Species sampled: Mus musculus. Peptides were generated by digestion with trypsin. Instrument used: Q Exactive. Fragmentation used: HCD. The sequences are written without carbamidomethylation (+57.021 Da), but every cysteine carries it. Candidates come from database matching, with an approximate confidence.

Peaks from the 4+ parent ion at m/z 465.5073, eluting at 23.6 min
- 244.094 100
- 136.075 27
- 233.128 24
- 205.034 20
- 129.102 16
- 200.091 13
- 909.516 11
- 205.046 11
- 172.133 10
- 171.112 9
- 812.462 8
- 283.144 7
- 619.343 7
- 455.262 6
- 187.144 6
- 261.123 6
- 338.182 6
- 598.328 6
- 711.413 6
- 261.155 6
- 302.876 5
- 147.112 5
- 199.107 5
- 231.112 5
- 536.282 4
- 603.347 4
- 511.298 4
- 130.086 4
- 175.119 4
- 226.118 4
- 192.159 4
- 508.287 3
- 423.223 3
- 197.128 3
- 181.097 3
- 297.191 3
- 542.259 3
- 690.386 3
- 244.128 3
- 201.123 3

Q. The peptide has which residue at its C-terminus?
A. Lysine, symbol K.

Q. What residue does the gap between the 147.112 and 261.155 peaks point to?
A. The step is 114.043; asparagine (N) has residue mass 114.043 and matches it.

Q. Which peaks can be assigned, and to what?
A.
mz,ion
147.112,y1 +K
261.155,y2 +N
511.298,y4 +HI
598.328,y5 +S
711.413,y6 +I
812.462,y7 +T
909.516,y8 +P
455.262,y8++
603.347,b5
690.386,b6 +S
129.102,y1-H2O
130.086,y1-NH3
244.128,y2-NH3
338.182,ISH internal
536.282,PTISH internal
136.075,imm(Y)

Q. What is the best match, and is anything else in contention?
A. FKVDLSPYPTISHINK
ID confidence: 0.99
Other possibilities: none in contention

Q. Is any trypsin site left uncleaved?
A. Missed cleavages: 1; C-terminal to K2.

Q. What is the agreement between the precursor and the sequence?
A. The mass error is +0.6 ppm, as the calculated m/z is 465.5070.